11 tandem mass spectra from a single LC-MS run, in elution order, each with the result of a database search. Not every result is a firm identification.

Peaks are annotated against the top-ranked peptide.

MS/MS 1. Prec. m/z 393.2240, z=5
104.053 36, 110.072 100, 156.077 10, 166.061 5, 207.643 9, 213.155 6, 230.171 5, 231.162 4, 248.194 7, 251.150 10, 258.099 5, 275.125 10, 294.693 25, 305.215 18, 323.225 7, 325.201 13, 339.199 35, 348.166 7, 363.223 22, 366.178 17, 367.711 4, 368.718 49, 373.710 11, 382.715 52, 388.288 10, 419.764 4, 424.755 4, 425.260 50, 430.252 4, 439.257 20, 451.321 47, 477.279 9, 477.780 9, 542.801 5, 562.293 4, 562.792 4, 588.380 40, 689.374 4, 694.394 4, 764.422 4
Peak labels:
imm(M) 104.05
imm(H) 110.07
b1++ 231.16
IH internal 251.15
HH internal 275.13
y2++ 294.69
tag ion 305.22
b3++ 339.20
y3++ 363.22
DIH internal 366.18
b4-H2O++ 373.71
b4++ 382.72
y4++ 419.76
b5-H2O++ 430.25
b5++ 439.26
y1 451.32
y5++ 477.28
y5++ M+1 477.78
y6++ 542.80
b7++ 562.29
b7++ M+1 562.79
y2 588.38
b4 764.42
Best match: [TMTpro]-RSESLMDIHHK[TMTpro] at M+1
Probability: 0.99
Modifications: a TMTpro tag on the N-terminus and a TMTpro tag on K11
Molecular formula: C72[13C]14H143N21[15N]4O24S

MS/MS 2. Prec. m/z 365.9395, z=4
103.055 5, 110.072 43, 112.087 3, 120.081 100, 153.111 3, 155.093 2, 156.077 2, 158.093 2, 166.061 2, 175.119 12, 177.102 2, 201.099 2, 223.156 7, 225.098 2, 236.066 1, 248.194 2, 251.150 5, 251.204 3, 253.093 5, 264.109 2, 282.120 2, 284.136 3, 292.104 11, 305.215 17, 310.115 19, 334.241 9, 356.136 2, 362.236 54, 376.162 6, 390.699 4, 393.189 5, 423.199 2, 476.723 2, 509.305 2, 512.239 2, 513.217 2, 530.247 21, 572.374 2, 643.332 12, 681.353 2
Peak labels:
imm(H) 110.07
imm(R-NH3) 112.09
imm(F) 120.08
y1-NH3 158.09
y1 175.12
HI-CO internal 223.16
DH-CO internal 225.10
HI internal 251.15
DH internal 253.09
tag ion 305.22
GDH internal 310.12
a1 334.24
HW[Dioxidation] internal 356.14
b1 362.24
y2-NH3 376.16
y5++ 390.70
y2 393.19
GDHI internal 423.20
y7++ 476.72
b2 509.31
y3-H2O 512.24
y3-NH3 513.22
y3 530.25
y4 643.33
b4 681.35
Best match: [TMTpro]-GFGDHIHW[Dioxidation]R
Probability: 0.90
Modifications: a TMTpro tag on the N-terminus and dioxidation on W8
Molecular formula: C60[13C]7H94N18[15N]2O17

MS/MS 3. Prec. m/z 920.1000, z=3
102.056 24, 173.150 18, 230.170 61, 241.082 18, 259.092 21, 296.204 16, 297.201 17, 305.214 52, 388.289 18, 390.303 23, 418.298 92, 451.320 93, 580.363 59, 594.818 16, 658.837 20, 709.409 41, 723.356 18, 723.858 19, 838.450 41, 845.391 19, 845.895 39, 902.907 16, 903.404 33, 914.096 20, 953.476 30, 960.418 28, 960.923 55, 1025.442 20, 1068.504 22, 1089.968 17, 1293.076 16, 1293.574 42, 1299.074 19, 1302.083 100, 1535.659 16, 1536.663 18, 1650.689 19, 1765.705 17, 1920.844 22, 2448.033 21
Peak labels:
imm(E) 102.06
EE-H2O internal 241.08
EE internal 259.09
tag ion 305.21
a1 390.30
b1 418.30
y1 451.32
y2 580.36
b8++ 658.84
y3 709.41
b9++ 723.36
b9++ M+1 723.86
y4 838.45
b11++ 845.39
b11++ M+1 845.90
b12++ 902.91
b12++ M+1 903.40
precursor-NH3+++ 914.10
y5 953.48
b13++ 960.42
b13++ M+1 960.92
y6 1068.50
Best match: [TMTpro]-LPREEEEEEEDDDEEEK[TMTpro] at M+1
Probability: 0.99
Modifications: a TMTpro tag on the N-terminus and a TMTpro tag on K17
Molecular formula: C101[13C]14H179N23[15N]4O50

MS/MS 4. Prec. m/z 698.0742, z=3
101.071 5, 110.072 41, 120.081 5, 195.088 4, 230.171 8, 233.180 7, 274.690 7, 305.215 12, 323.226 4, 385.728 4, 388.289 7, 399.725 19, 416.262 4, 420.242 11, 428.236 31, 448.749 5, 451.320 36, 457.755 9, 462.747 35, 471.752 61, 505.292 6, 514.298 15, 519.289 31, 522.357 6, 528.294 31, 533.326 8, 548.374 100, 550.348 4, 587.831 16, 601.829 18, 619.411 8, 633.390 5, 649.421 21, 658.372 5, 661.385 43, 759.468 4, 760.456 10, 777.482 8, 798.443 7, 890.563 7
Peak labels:
imm(Q) 101.07
imm(H) 110.07
imm(F) 120.08
HG internal 195.09
y2++ 274.69
tag ion 305.22
b4++ 399.73
b1 420.24
b5++ 428.24
y1 451.32
b6-H2O++ 462.75
b6++ 471.75
b7-H2O++ 519.29
b7++ 528.29
b2 533.33
y2 548.37
b8++ 601.83
a3 633.39
y3 649.42
b9++ 658.37
b3 661.39
y4-H2O 759.47
y4-NH3 760.46
y4 777.48
b4 798.44
y5 890.56
Best match: [TMTpro]-DLQHGSLFLQTPK[TMTpro]
Probability: 0.99
Modifications: a TMTpro tag on the N-terminus and a TMTpro tag on K13
Molecular formula: C83[13C]14H156N20[15N]4O26
Specificity: one end was not made by the enzyme

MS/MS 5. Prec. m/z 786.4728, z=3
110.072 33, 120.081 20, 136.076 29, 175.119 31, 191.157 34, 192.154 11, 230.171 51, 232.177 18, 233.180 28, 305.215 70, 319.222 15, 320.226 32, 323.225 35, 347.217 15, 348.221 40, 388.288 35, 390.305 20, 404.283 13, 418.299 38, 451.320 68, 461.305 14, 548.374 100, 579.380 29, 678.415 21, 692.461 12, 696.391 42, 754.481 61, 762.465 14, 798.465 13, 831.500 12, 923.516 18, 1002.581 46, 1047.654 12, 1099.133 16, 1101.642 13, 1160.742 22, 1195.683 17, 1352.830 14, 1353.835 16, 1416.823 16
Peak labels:
imm(Y) 136.08
tag ion 305.22
a1 390.31
b1 418.30
y1 451.32
y2 548.37
b6++ 678.42
b3 696.39
y4 762.47
b8++ 798.47
b5 923.52
y6 1002.58
Best match: [TMTpro]-IYDLNK[TMTpro]PE[Methyl]AE[Methyl]PK[TMTpro]
Probability: 0.90
Modifications: a TMTpro tag on the N-terminus, a TMTpro tag on K6, methylation on E8, methylation on E10 and a TMTpro tag on K12
Molecular formula: C90[13C]21H180N18[15N]6O30

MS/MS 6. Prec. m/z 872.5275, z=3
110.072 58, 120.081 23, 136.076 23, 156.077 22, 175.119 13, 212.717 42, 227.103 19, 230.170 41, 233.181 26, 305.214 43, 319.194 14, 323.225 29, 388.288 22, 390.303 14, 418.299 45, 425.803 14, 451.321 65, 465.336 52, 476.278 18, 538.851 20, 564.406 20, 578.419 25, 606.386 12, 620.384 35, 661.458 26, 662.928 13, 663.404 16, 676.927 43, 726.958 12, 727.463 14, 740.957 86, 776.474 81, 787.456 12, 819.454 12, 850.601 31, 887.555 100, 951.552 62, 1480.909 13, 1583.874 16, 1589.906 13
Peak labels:
imm(Y) 136.08
PE internal 227.10
tag ion 305.21
a1 390.30
b1 418.30
b2++ 425.80
y1 451.32
y5++ 476.28
b4++ 538.85
y2 564.41
b5++ 620.38
b6++ 676.93
b7++ 740.96
b8++ 776.47
b2 850.60
y5-CH4SO 887.56
y5 951.55
b7 1480.91
Best match: [TMTpro]-LK[TMTpro]PEYLQALPE[Methyl]M[Oxidation]LK[TMTpro]
Probability: 0.85
Modifications: a TMTpro tag on the N-terminus, a TMTpro tag on K2, methylation on E11, oxidation on M12 and a TMTpro tag on K14
Molecular formula: C103[13C]21H206N20[15N]6O31S

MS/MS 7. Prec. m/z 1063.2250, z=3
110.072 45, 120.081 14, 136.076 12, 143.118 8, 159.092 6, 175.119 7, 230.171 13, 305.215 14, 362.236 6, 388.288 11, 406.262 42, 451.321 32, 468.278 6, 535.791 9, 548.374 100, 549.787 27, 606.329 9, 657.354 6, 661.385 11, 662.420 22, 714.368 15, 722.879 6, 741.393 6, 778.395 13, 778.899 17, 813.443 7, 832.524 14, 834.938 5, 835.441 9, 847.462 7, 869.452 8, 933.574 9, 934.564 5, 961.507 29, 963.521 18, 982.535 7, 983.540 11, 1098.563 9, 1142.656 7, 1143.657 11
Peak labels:
imm(H) 110.07
imm(F) 120.08
imm(W) 159.09
tag ion 305.22
b1 406.26
y1 451.32
y2 548.37
b7++ 549.79
b8++ 606.33
b4 661.39
y3 662.42
b10++ 714.37
y10-NH3++ 722.88
b11++ 778.40
b11++ M+1 778.90
y5 832.52
b12++ 834.94
b12++ M+1 835.44
b5 847.46
y6 933.57
b6 961.51
b7 1098.56
Best match: [TMTpro]-TPGTWNHITDQIGM[Oxidation]FSFTGLNPK[TMTpro] at M+1
Probability: 0.99
Modifications: a TMTpro tag on the N-terminus, oxidation on M14 and a TMTpro tag on K23
Molecular formula: C132[13C]14H222N32[15N]4O41S

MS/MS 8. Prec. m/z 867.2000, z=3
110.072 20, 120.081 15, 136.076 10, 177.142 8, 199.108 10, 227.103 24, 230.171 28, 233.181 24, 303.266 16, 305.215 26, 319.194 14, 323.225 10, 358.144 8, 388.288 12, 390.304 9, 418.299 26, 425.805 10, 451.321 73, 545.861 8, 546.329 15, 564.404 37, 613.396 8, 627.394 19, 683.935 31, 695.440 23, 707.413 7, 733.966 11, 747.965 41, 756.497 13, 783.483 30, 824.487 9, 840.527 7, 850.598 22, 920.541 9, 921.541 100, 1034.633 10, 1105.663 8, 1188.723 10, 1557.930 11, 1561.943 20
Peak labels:
imm(Y) 136.08
PE-CO internal 199.11
PE internal 227.10
tag ion 305.22
PEM internal 358.14
a1 390.30
b1 418.30
b2++ 425.81
y1 451.32
b4++ 545.86
y2 564.40
b5++ 627.39
b6++ 683.94
y3 695.44
b7++ 747.97
b8++ 783.48
y4 824.49
b2 850.60
y5 921.54
y6 1034.63
y7 1105.66
Best match: [TMTpro]-LK[TMTpro]PE[Methyl]YLQALPEMLK[TMTpro]
Probability: 0.90
Modifications: a TMTpro tag on the N-terminus, a TMTpro tag on K2, methylation on E4 and a TMTpro tag on K14
Molecular formula: C103[13C]21H206N20[15N]6O30S

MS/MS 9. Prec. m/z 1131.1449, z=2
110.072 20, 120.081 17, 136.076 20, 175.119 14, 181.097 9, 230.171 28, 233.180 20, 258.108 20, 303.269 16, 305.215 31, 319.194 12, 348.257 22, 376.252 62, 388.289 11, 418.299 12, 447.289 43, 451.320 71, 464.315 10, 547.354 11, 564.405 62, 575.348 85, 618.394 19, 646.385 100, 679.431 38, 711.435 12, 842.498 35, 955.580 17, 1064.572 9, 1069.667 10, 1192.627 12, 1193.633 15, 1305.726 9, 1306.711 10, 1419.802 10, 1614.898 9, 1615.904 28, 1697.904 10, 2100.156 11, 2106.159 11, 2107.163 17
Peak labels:
imm(F) 120.08
imm(Y) 136.08
tag ion 305.22
a1 348.26
b1 376.25
b2 447.29
y1 451.32
a3 547.35
y2 564.41
b3 575.35
a4 618.39
b4 646.39
y3 679.43
y4 842.50
y5 955.58
b8 1064.57
b9 1192.63
b9 M+1 1193.63
y11 1614.90
y11 M+1 1615.90
Best match: [TMTpro]-AAQAPSSFQLLYDLK[TMTpro] at M+1
Probability: 0.80
Other candidates: [TMTpro]-AAQAPSSFQ[Deamidated]LLYDLK[TMTpro] (0.05)
A deamidated peptide is hard to tell from a heavier isotope of the unmodified one.

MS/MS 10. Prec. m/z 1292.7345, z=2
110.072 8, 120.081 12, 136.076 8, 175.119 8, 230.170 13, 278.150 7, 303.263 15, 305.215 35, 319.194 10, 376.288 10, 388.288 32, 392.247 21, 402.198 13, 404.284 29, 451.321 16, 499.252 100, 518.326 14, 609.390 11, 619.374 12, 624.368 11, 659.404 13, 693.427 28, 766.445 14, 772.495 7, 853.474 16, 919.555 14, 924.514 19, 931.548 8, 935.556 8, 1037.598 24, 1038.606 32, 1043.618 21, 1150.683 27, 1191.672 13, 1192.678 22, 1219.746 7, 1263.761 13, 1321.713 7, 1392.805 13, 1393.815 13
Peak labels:
imm(F) 120.08
imm(Y) 136.08
tag ion 305.22
a1 376.29
y4 402.20
b1 404.28
y5 499.25
b2 518.33
b3 619.37
PYK[TMTpro] internal 693.43
b4 766.45
b5 853.47
b6 924.51
y6 931.55
b7 1037.60
b7 M+1 1038.61
b8 1150.68
y8 1191.67
y8 M+1 1192.68
b9 1263.76
b10 1392.81
b10 M+1 1393.82
Best match: [TMTpro]-VNTFSALLLEPYK[TMTpro]PPSAQ at M+1
Probability: 0.90
Modifications: a TMTpro tag on the N-terminus and a TMTpro tag on K13
Molecular formula: C108[13C]14H193N23[15N]4O33

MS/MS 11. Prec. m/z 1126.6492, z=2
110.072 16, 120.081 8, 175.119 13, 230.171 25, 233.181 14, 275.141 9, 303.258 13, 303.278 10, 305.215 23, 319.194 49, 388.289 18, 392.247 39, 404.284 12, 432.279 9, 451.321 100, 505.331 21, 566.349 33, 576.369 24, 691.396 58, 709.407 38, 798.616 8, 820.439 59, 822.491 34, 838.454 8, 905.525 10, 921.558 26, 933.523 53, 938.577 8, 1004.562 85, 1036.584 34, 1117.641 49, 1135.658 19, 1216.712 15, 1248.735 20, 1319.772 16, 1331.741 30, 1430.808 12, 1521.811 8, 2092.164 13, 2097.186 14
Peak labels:
tag ion 305.22
b1 392.25
y1 451.32
b2 505.33
y2 566.35
b3 576.37
b4 691.40
y3 709.41
b5 820.44
y4 822.49
a6 905.53
y5 921.56
b6 933.52
b7 1004.56
y6 1036.58
b8 1117.64
y7 1135.66
b9 1216.71
y8 1248.74
y9 1319.77
b10 1331.74
b11 1430.81
Best match: [TMTpro]-SLADELALVDVLE[Methyl]DK[TMTpro]
Probability: 0.90
Modifications: a TMTpro tag on the N-terminus, methylation on E13 and a TMTpro tag on K15
Molecular formula: C88[13C]14H172N18[15N]4O33

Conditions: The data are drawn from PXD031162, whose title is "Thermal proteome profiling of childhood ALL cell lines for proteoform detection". The sample analysed here came from Homo sapiens. Experimental condition: material: cells; health: childhood B cell precursor acute lymphoblastic leukemia; extract: soluble protein after heat treatment; fraction: 55. The enzyme used for digestion was trypsin. MS/MS on Q Exactive HF, fragmentation by HCD.